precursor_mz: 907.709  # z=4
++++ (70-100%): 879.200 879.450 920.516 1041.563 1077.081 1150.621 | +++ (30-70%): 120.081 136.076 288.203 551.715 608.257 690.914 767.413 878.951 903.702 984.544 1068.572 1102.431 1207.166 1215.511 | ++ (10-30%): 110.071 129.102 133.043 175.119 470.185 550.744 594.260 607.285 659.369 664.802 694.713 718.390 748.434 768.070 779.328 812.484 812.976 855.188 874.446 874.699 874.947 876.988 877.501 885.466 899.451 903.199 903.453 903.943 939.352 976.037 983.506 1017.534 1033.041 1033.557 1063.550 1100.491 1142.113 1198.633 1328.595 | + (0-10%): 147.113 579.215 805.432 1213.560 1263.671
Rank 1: DPNDHTVC[Carbamidomethyl]YLLFANQSEKDILLRPELEELR (very high, 99%)
Modified residues: carbamidomethylation on C8
Chemical formula: C159H251N43O52S
Calculated monoisotopic mass: 3626.8039 Da
Intensity explained: 82%
Source protein: NADH-cytochrome b5 reductase 3 (Cyb5r3, Q9DCN2)
Protein positions: 197-226
Order not shown by the fragments: P2-H5, T6-V7, P24-E25, L26-E28
Marked peaks:
- y1, 175.12
- y2, 288.20
- y5, 659.37
- y7, 885.47
- y8, 1041.56
- y11++, 690.91
- y12++, 748.43
- y13++, 812.48
- y14++, 876.99
- y15++, 920.52
- y16++, 984.54
- y17+++, 694.71
- y18++, 1077.08
- y18+++, 718.39
- y19++, 1150.62
- y19+++, 767.41
- y20++, 1207.17
- y29++++, 878.95
- b5, 579.22
- b7, 779.33
- b8, 939.35
- b8++, 470.19
- b9, 1102.43
- b9++, 551.72
- b10, 1215.51
- b10++, 608.26
- b11, 1328.60
- b11++, 664.80
- y16-NH3++, 976.04
- y17-NH3++, 1033.04
- y18-NH3++, 1068.57
- y19-NH3++, 1142.11
- y20-NH3++, 1198.63
- parent-H2O++++, 903.20
- parent-NH3++++, 903.45
- immonium H, 110.07
- immonium F, 120.08
- immonium C(cam), 133.04
- immonium Y, 136.08
- y29++++ M+1, 879.20
- y29++++ M+2, 879.45
- parent-NH3++++ M+1, 903.70

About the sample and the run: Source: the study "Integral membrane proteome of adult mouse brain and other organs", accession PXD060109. The biological material was derived from Mus musculus. The sample: genotype: wild type; material: bladder; extract: integral membrane fraction (carbonate-extracted); time: adult. Digestion was done with trypsin.